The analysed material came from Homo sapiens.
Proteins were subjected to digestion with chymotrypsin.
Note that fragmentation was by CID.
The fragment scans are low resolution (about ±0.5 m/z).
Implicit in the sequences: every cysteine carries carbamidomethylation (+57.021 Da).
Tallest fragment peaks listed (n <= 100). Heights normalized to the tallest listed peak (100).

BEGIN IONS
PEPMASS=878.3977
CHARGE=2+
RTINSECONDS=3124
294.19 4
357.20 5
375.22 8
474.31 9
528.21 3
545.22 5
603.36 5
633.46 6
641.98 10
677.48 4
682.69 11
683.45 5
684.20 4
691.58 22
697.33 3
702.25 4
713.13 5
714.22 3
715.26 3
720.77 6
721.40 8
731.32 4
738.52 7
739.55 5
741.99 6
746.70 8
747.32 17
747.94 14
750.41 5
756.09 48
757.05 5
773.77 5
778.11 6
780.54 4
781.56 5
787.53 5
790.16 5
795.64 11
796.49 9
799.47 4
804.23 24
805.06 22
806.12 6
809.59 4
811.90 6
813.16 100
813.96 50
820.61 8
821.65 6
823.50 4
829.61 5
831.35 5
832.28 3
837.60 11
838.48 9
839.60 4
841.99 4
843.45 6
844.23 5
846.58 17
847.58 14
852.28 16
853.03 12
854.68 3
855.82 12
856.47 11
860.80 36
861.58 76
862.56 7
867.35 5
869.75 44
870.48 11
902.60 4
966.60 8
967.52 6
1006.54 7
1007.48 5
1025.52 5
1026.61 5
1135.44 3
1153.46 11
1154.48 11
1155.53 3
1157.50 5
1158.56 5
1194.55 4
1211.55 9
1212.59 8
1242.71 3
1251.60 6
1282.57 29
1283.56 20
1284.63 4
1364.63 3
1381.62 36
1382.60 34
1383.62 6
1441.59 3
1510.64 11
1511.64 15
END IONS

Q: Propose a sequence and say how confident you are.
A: NSNTQGEM[+15.9949]KFEVENL [high]

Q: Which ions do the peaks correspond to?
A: 357.20 [y3-H2O]; 375.22 [y3]; 474.31 [y4]; 528.21 [b5-NH3]; 545.22 [b5]; 603.36 [y5]; 641.98 [b11++]; 691.58 [b12++]; 731.32 [b7]; 750.41 [y6]; 756.09 [b13++]; 813.16 [b14++]; 869.75 [p-H2O++]; 1006.54 [b9]; 1025.52 [y8]; 1135.44 [b10-H2O]; 1153.46 [b10]; 1194.55 [y10-NH3]; 1211.55 [y10]; 1212.59 [y10 isotope]; 1282.57 [b11]; 1283.56 [b11 isotope]; 1364.63 [b12-NH3]; 1381.62 [b12]; 1382.60 [b12 isotope]; 1510.64 [b13]